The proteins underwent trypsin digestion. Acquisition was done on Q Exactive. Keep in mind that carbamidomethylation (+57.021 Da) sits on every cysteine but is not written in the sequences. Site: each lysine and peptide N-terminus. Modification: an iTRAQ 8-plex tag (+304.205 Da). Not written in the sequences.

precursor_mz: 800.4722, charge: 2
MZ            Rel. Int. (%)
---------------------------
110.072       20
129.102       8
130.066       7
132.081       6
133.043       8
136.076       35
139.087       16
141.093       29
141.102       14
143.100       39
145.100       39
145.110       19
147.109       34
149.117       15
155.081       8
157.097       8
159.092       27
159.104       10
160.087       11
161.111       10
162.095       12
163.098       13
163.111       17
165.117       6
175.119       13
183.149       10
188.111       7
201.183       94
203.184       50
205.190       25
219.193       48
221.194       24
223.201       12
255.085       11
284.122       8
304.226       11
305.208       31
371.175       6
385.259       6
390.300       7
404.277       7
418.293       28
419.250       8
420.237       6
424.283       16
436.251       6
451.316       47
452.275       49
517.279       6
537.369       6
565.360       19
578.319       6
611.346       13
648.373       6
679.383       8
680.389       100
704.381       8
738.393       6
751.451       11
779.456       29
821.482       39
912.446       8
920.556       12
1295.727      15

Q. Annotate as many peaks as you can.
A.
y1 +K 451.316
y2 +C 611.346
y4 +PL 821.482
y5 +V 920.556
b1 +F 452.275
b2 +L 565.360
b3 +D 680.389
b4 +V 779.456
a1 424.283
a2 537.369
int(PLC) 371.175
immonium C(cam) 133.043

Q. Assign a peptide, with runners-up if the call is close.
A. FLDVPLCK (high, 99%)

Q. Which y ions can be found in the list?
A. y1, y2, y4 and y5.

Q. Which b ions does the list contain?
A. b1, b2, b3 and b4.

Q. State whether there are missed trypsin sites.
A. It has none.